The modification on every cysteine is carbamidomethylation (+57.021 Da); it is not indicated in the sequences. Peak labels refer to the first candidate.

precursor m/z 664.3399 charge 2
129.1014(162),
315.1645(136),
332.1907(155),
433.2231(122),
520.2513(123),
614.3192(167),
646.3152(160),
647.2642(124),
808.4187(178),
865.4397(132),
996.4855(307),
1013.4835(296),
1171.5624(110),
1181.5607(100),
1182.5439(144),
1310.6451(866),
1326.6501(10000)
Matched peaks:
129.1014	y_1-18
315.1645	y_3-17
332.1907	y_3
433.2231	b_8^2
520.2513	y_5
808.4187	b_7
865.4397	b_8
996.4855	b_9
1171.5624	y_11
1181.5607	b_11
Likeliest peptide: RHQGVMVGMGQK (90%)
Modifications: none
Calculated monoisotopic mass: 1326.6649 Da
Mass error: +0.3 ppm
Share of listed intensity explained: 11%
Bond coverage: 5 of 11
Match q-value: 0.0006
Neutral mass: 1326.665 Da

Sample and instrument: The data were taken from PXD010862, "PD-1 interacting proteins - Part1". Species of origin: Mus musculus. Enzymatic digestion was performed using trypsin. Acquired on Orbitrap Fusion Lumos. Charge deconvolution was applied to those fragments whose charge was readable.